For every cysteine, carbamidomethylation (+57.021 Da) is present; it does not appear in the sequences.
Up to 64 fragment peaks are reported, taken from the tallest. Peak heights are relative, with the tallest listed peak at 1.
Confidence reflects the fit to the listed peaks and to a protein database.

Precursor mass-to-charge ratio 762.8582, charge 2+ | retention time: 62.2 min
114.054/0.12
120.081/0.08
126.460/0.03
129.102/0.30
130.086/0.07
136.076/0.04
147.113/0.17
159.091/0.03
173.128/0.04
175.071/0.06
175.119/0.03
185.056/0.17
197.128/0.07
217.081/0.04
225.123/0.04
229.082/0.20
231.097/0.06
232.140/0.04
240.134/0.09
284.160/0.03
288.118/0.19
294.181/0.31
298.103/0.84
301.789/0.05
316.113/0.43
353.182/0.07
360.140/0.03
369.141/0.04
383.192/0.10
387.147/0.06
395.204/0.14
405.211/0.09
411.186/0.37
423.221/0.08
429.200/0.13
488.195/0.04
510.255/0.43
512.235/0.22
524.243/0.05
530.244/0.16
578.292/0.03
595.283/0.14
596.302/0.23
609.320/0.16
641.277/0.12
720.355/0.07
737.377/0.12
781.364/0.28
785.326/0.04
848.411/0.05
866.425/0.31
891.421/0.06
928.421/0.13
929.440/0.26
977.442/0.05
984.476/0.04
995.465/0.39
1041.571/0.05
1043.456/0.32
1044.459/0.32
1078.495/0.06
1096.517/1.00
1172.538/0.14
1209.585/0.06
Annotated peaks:
m/z 147.113: y1 +K
m/z 294.181: y2 +F
m/z 423.221: y3 +E
m/z 510.255: y4 +S
m/z 609.320: y5 +V
m/z 737.377: y6 +Q
m/z 866.425: y7 +E
m/z 995.465: y8 +E
m/z 1096.517: y9 +T
m/z 1209.585: y10 +L
m/z 114.054: b1 +(ac)-A
m/z 229.082: b2 +D
m/z 316.113: b3 +S
m/z 429.200: b4 +L
m/z 530.244: b5 +T
m/z 129.102: y1-H2O
m/z 130.086: y1-NH3
m/z 405.211: y3-H2O
m/z 720.355: y6-NH3
m/z 848.411: y7-H2O
m/z 977.442: y8-H2O
m/z 1078.495: y9-H2O
m/z 596.302: y10-H2O^2+
m/z 298.103: b3-H2O
m/z 411.186: b4-H2O
m/z 512.235: b5-H2O
m/z 641.277: b6-H2O
m/z 288.118: a3
m/z 217.081: int. SE
m/z 231.097: int. TE
m/z 360.140: int. TEE
m/z 369.141: int. EEQ-H2O
m/z 387.147: int. EEQ
m/z 488.195: int. TEEQ
m/z 120.081: F immonium
Hits:
1) (ac)-ADSLTEEQVSEFK: very high, 99%
Calculated mass: 1523.6991 Da; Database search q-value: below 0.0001; From protein: Calmodulin (SMACR_04466, A0A8S8ZUQ1)

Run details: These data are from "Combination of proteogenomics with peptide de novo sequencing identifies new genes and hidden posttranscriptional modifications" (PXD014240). The sample originates from Sordaria macrospora. Recorded for this sample: strain: R19027 (wild type); genotype: wild type; genome: PRJNA391581; material: mycelium; time: 7 days; medium: BMM liquid medium; method: trypsin digestion, pH 8. Proteins were proteolysed with trypsin.